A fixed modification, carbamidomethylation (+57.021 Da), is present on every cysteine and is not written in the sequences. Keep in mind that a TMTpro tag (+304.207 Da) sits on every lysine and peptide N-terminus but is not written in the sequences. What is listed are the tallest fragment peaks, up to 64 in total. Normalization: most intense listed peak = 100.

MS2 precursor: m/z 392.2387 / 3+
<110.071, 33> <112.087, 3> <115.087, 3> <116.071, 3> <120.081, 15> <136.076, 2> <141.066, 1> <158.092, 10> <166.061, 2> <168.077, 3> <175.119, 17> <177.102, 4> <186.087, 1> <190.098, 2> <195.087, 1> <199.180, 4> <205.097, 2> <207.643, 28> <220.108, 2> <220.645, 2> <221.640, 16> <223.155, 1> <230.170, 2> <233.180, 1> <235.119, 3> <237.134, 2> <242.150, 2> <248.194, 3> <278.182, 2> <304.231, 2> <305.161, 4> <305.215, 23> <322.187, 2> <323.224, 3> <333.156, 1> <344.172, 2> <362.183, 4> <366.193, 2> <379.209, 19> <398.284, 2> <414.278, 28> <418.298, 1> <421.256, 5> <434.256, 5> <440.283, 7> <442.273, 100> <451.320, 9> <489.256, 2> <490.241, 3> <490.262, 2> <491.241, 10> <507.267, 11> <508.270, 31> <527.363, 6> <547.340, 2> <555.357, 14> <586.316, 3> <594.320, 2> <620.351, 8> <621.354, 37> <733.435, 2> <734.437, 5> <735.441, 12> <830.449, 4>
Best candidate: HLLQGFR
Est. probability: 99%
Lower-ranked matches: n/a
Modifications: only the fixed ones
Molecular formula: C48[13C]7H88N14[15N]2O12
Theoretical neutral mass: 1173.6943 Da
Error: -0.0 ppm
Explained intensity: 61%
Bonds covered: 6 of 6
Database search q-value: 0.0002
Protein match: Alpha-2-HS-glycoprotein (Ahsg, P24090)
Neutral mass: 1173.694 Da
Residues whose order the peaks leave open: none
Explained peaks:
110.071,imm. H
112.087,imm. R-NH3
120.081,imm. F
158.092,y1-NH3
175.119,y1
177.102,int GF-CO
186.087,int QG
205.097,int GF
221.640,b1++
242.150,int LQ
278.182,b2++
305.161,y2-NH3
305.215,intact tag
322.187,y2
333.156,int QGF
362.183,y3-NH3
379.209,y3
414.278,a1
442.273,b1
489.256,y4-H2O
490.241,y4-NH3
507.267,y4
527.363,a2
555.357,b2
620.351,y5
733.435,y6

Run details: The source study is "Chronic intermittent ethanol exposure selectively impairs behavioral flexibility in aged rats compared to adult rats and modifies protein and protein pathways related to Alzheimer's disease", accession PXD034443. Sample source (organism): Rattus norvegicus. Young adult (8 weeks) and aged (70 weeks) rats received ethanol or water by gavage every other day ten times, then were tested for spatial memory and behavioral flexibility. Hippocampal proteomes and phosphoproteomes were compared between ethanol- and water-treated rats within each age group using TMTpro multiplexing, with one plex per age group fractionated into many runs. Sample conditions: material: hippocampus; time: young adult (8 weeks old at start); tmt mix: ethanol gavage and water gavage rats; fraction: 16. enzyme=trypsin. Instrument for these spectra: Q Exactive HF.